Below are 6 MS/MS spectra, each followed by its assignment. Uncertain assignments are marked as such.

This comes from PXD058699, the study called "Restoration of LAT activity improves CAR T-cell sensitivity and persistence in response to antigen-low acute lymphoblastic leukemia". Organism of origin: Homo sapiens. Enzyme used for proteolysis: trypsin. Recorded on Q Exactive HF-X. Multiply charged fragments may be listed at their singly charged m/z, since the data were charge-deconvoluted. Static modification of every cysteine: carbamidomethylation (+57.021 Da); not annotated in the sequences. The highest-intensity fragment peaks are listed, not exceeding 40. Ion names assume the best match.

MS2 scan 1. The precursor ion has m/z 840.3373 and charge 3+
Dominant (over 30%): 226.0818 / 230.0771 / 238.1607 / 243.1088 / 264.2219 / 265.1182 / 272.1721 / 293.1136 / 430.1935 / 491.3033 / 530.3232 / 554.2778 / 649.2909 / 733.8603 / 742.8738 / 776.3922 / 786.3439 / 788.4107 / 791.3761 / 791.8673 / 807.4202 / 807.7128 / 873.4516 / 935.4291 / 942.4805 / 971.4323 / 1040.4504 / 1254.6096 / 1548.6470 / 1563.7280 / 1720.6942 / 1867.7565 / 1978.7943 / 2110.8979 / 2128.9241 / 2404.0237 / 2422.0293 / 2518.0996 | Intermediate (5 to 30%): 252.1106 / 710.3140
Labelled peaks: y16-H3PO4 1867.76 | y15-H3PO4 1720.69 | a2 265.12 | b4 554.28 | y18-H3PO4 2128.92 | int(GDG) 230.08 | y4 530.32 | y13-H3PO4 1548.65 | b2 293.11 | y6 788.41 | y2 264.22
Likeliest peptide: YEK[+4.0251]EFGDGS[+79.9663]DENEM[+15.9949]EEHELK[+4.0251] (very likely)
Precursor error: -2.8 ppm
Intensity explained: 25%
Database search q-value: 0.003
From protein: DnaJ homolog subfamily C member 21 (DNAJC21, Q5F1R6)
Organism: Homo sapiens

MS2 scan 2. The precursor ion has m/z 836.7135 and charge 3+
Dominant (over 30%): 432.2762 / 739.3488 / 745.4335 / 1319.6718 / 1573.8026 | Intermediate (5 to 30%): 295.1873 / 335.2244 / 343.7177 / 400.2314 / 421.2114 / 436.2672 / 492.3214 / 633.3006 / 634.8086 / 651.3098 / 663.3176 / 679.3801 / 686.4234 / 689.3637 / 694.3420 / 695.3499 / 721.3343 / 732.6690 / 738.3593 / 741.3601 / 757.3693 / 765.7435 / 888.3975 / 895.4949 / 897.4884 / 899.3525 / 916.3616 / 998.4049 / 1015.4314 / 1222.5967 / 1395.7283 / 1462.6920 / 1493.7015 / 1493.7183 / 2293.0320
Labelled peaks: y7 745.43 | y15 1493.72 | y15-H2O²⁺ 738.36 | y12²⁺ 634.81 | b9-NH3 998.40 | b9 1015.43 | b8 916.36 | y13²⁺ 663.32 | y15-H3PO4 1395.73
Likeliest peptide: QENCGAQQVPAGPGTST[+79.9663]PPSSPVR[+6.0201] (long shot) or QENCGAQQVPAGPGTS[+79.9663]TPPSSPVR[+6.0201] (long shot) or QENCGAQQVPAGPGT[+79.9663]STPPSSPVR[+6.0201] (long shot)
The peaks do not settle the modification site.

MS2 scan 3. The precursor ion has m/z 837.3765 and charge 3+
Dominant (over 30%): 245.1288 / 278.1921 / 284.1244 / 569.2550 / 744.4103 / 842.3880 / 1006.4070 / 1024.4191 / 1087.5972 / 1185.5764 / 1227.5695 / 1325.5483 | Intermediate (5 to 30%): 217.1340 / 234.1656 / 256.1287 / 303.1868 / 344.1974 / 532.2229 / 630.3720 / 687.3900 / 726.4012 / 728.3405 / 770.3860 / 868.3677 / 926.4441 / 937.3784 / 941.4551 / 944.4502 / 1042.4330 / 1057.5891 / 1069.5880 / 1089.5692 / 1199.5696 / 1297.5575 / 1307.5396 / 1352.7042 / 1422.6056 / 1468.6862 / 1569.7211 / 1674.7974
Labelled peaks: y11 1185.58 | b13 1325.55 | y8 842.39 | y8-H3PO4 744.41 | y11-H3PO4 1087.60 | b10-H2O 1024.42 | y2 278.19 | int(PGE) 284.12 | b5 569.26 | b13-H3PO4 1227.57 | int(PF) 245.13 | y9 941.46 | b10 1042.43 | int(PF-CO) 217.13 | b3-H3PO4 303.19 | b8 868.37 | y14 1468.69 | y6 728.34 | b10-H3PO4 944.45 | y7-H3PO4 687.39 | y7-H3PO4²⁺ 344.20 | b14 1422.61 | a13 1297.56 | y6-H3PO4 630.37 | b13-H2O 1307.54 | int(APS) 256.13 | b2 234.17 | y4 532.22 | b8-H3PO4 770.39
Likeliest peptide: R[+6.0201]AS[+79.9663]PAPSDSSPGEPFVGGPVSS[+79.9663]PR[+6.0201] (very likely) or R[+6.0201]AS[+79.9663]PAPSDSSPGEPFVGGPVS[+79.9663]SPR[+6.0201] (long shot)
The peaks do not settle the modification site.
Precursor error: -0.1 ppm
Intensity explained: 86%
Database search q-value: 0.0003
From protein: PH domain leucine-rich repeat-containing protein phosphatase 1 (PHLPP1, O60346)
Organism: Homo sapiens

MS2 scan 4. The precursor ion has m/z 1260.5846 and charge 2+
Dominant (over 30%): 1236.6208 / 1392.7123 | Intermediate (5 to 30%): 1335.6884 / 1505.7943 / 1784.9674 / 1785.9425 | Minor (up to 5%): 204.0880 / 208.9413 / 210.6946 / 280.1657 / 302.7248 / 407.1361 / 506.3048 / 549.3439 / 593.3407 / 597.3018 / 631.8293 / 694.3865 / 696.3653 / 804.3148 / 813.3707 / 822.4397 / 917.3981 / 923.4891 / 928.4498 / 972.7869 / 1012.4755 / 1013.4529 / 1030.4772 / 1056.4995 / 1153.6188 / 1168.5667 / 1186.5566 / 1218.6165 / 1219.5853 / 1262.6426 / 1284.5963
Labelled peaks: y11 1236.62 | y13 1392.71 | y14 1505.79 | y17-H2O 1784.97 | y12 1335.69 | y17-NH3 1785.94 | y11-H2O 1218.62 | y8 923.49 | y4 506.30 | y11-NH3 1219.59 | b9-H3PO4 917.40 | y5 593.34 | y6 694.39 | y7 822.44 | b8-H3PO4 804.31
Likeliest peptide: SFNSDS[+79.9663]PSIIGVPSETQTSPVER[+6.0201] (long shot) or SFNSDSPS[+79.9663]IIGVPSETQTSPVER[+6.0201] (long shot) or S[+79.9663]FNSDSPSIIGVPSETQTSPVER[+6.0201] (long shot) or SFNS[+79.9663]DSPSIIGVPSETQTSPVER[+6.0201] (long shot)
The peaks do not settle the modification site.
From protein: Uncharacterized protein KIAA1958 (KIAA1958, Q8N8K9)
Organism: Homo sapiens

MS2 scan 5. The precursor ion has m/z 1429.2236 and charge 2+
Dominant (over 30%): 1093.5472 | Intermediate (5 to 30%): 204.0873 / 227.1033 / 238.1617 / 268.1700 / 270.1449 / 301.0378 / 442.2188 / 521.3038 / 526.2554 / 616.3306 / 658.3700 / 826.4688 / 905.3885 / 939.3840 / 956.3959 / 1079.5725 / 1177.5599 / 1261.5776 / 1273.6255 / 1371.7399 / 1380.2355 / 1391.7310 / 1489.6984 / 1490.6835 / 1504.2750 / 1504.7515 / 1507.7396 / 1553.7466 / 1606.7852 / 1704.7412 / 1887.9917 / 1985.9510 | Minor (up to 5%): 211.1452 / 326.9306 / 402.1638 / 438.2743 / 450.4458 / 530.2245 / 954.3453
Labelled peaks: y6 616.33 | y8 826.47 | y19-H3PO4 1887.99 | y14-H3PO4 1391.73 | y11 1177.56 | y19 1985.95 | y11-H3PO4 1079.57 | y14 1489.70 | prec-H3PO4²⁺ 1380.24 | y2 238.16 | b3-H2O 270.14 | int(LPG) 268.17 | int(PILN) 438.27
Likeliest peptide: SLSFPILNPALSQPSQPSS[+79.9663]PLPGSHGR[+6.0201] (likely) or SLSFPILNPALSQPSQPS[+79.9663]SPLPGSHGR[+6.0201] (long shot)
The peaks do not settle the modification site.
From protein: RING finger protein 214 (RNF214, Q8ND24)
Organism: Homo sapiens

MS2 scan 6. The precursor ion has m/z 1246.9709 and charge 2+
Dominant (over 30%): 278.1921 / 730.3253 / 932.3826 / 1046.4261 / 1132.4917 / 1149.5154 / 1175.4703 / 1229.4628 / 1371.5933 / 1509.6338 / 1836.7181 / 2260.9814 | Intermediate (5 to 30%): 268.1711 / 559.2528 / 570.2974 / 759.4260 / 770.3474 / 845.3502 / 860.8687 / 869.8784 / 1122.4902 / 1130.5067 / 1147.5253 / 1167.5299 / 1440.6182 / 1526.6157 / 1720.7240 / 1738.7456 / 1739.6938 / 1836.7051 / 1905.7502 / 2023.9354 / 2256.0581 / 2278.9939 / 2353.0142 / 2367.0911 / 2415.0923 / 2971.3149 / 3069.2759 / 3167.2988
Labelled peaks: y12 1371.59 | y10 1175.47 | y9 1046.43 | y17 1836.72 | y6 730.33 | y8 932.38 | y7 845.35 | b8-H3PO4 770.35 | y13-H3PO4 1440.62 | b5-H3PO4 559.25 | y5 570.30 | y17-H3PO4 1738.75 | y18-H3PO4 1905.75 | y2 268.17 | y17-H3PO4²⁺ 869.88
Likeliest peptide: LDFNS[+79.9663]PGGSS[+79.9663]PVENSDCSTNSR[+6.0201] (very likely)
Precursor error: -0.9 ppm
Intensity explained: 42%
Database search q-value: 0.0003
From protein: Little elongation complex subunit 1 (ICE1, Q9Y2F5)
Organism: Homo sapiens